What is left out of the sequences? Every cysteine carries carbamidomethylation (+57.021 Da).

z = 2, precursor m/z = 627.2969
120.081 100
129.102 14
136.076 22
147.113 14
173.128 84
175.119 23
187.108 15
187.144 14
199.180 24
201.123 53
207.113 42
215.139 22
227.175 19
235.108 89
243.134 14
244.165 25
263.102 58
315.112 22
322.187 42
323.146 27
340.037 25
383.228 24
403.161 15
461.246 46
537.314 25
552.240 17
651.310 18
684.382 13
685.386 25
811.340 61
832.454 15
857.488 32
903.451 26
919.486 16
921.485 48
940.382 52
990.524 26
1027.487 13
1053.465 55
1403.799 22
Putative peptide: SIIECVDDFR 99%
Modified residues: only the fixed ones; Chemical formula: C53H84N14O19S; Backbone bonds with an ion: 7 of 9; Source protein: SEC23-interacting protein (SEC23IP, Q9Y6Y8); Location: 463-472; Organism: Homo sapiens; Neutral mass: 1252.579 Da; Order not fixed by the main ion series: S1-I2
Fragment ions: 120.081 (imm(F)) | 173.128 (a2) | 175.119 (y1) | 201.123 (b2) | 322.187 (y2) | 552.240 (y4) | 651.310 (y5) | 811.340 (y6) | 940.382 (y7) | 1053.465 (y8)

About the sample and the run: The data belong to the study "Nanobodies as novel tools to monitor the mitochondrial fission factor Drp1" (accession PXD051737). Sample from Homo sapiens. Conditions of this sample: strain: U2OS; material: cell lysate pull-down (bound fraction); extract: nanotrap immunoprecipitation. The protein sample was treated with trypsin for digestion. The spectra were recorded on Q Exactive HF. Peaks come from MaxQuant's processed lists, in which most multiply charged fragments are given as 1+.